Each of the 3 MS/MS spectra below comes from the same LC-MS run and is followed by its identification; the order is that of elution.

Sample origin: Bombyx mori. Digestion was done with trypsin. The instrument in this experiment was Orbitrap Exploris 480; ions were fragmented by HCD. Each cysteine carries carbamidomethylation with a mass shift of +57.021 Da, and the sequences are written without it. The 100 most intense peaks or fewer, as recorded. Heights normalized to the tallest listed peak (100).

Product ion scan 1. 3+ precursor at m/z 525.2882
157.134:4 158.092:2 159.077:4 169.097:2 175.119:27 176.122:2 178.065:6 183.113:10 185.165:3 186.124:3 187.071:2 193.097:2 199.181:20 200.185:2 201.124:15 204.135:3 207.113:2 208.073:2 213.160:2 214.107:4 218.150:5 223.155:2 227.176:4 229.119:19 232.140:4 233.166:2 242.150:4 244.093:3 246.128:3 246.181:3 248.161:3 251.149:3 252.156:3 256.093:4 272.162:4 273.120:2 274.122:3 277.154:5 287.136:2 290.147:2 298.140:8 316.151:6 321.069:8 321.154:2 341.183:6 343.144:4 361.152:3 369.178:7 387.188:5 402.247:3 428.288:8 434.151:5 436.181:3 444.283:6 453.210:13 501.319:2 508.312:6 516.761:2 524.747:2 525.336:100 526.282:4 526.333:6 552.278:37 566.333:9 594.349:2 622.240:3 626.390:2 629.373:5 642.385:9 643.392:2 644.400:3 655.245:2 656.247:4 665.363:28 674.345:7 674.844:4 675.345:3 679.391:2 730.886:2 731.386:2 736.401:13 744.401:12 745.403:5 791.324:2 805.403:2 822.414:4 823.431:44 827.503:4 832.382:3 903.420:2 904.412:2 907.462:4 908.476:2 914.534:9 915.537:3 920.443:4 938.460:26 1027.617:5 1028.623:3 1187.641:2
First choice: LLCCLSGKPTPTVK (confidence 90%)
What each peak is:
* 199.18 = a2+
* 642.39 = y6+
* 914.53 = y9+
* 674.35 = y12++
* 444.28 = y4+
* 1027.62 = y10+
* 674.84 = y12++ 13C
* 227.18 = b2+
* 827.50 = y8+
* 915.54 = y9+ 13C
* 675.35 = y12++ 13C2
* 1028.62 = y10+ 13C
* 246.18 = y2+
* 643.39 = y6+ 13C
* 200.19 = a2+ 13C
* 731.39 = y13++ 13C
* 730.89 = y13++
* 1187.64 = y11+
Probable co-eluting peptide: LDSAIVYDR/2 at m/z 526.28, with y1+ 175.12, b2+ 229.12, y2+ 290.15, b3+ 316.15, b4+ 387.19, y3+ 453.21, y4+ 552.28, y5+ 665.36, y6+ 736.40, y7+ 823.43, y8+ 938.46

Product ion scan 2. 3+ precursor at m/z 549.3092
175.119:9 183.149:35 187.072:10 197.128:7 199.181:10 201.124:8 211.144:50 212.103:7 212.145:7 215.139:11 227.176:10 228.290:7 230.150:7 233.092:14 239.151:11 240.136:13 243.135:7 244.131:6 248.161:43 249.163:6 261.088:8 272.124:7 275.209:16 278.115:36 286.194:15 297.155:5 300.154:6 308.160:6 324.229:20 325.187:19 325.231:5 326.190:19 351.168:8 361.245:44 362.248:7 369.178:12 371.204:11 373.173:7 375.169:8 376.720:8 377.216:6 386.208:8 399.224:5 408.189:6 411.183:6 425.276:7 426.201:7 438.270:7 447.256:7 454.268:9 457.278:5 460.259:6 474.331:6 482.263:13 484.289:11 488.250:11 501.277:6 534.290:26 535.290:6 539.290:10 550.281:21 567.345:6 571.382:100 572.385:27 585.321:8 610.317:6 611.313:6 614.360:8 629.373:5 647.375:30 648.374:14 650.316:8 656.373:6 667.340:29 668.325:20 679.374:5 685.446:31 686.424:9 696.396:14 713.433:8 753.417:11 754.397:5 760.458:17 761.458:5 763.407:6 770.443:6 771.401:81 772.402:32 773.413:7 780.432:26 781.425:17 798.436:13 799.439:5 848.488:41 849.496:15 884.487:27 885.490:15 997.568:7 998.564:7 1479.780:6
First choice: QKELEGIYNPIITK (confidence 90%)
What each peak is:
* 571.38 = y5+
* 361.25 = y3+
* 248.16 = y2+
* 848.49 = y7+
* 667.34 = b6-H2O+
* 572.39 = y5+ 13C
* 780.43 = b7-H2O+
* 668.33 = b6-NH3+
* 324.23 = int PII
* 325.19 = int NPI
* 286.19 = y5++
* 849.50 = y7+ 13C
* 240.14 = b2-NH3+
* 798.44 = b7+
* 482.26 = b4-NH3+
* 369.18 = b3-NH3+
* 488.25 = int IYNP
* 239.15 = b2-H2O+
* 386.21 = b3+
* 375.17 = int YNP
* 438.27 = int NPII
* 425.28 = int PIIT
* 362.25 = y3+ 13C
* 230.15 = y2-H2O+
* 249.16 = y2+ 13C
* 610.32 = b5-H2O+
* 474.33 = y4+
* 770.44 = a7+
* 300.15 = int LEG
* 325.23 = int PII 13C
* 799.44 = b7+ 13C
Probable co-eluting peptide: RVDITADIILSGDKK/3 at m/z 548.65, with y2+ 275.21, b3+ 371.20, y4+ 447.26, b4+ 484.29, y5+ 534.29, y6+ 647.38, b6+ 656.37, y7+ 760.46, b7+ 771.40, b8+ 884.49, b9+ 997.57

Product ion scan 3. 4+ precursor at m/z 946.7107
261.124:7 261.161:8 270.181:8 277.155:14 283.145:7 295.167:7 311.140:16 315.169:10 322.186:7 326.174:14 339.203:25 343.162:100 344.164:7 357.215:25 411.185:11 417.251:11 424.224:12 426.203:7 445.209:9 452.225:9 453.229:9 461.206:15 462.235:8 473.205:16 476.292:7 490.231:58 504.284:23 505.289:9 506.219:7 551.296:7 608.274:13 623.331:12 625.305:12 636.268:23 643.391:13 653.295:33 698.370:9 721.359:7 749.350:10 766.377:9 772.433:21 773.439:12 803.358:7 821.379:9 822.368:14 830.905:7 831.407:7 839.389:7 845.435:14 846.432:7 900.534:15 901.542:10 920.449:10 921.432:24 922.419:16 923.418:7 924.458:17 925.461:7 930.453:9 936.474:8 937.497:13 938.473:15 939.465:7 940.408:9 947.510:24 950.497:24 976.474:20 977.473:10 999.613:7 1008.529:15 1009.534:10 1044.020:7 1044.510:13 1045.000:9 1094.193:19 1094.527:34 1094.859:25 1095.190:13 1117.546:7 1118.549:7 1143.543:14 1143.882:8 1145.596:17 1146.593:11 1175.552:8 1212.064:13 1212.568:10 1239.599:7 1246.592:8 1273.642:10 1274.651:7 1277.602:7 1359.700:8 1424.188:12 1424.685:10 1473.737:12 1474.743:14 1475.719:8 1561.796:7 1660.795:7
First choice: QTNVQMHVPVEVGDYTDFYSSLQHATNVGIMFR (confidence 90%)
What each peak is:
* 921.43 = b8-NH3+
* 1145.60 = y10+
* 1008.53 = y9+
* 822.37 = b7-NH3+
* 1474.74 = y13+ 13C
* 937.50 = y8+
* 623.33 = y5+
* 1473.74 = y13+
* 411.19 = b7-H2O++
* 1146.59 = y10+ 13C
* 1009.53 = y9+ 13C
* 1273.64 = y11+
* 920.45 = b8-H2O+
* 453.23 = y3+
* 821.38 = b7-H2O+
* 1246.59 = b11-NH3+
* 1274.65 = y11+ 13C
* 1118.55 = b10-NH3+ 13C
* 426.20 = b4-NH3+
* 839.39 = b7+
* 322.19 = y2+
* 1117.55 = b10-NH3+
* 1044.02 = y18++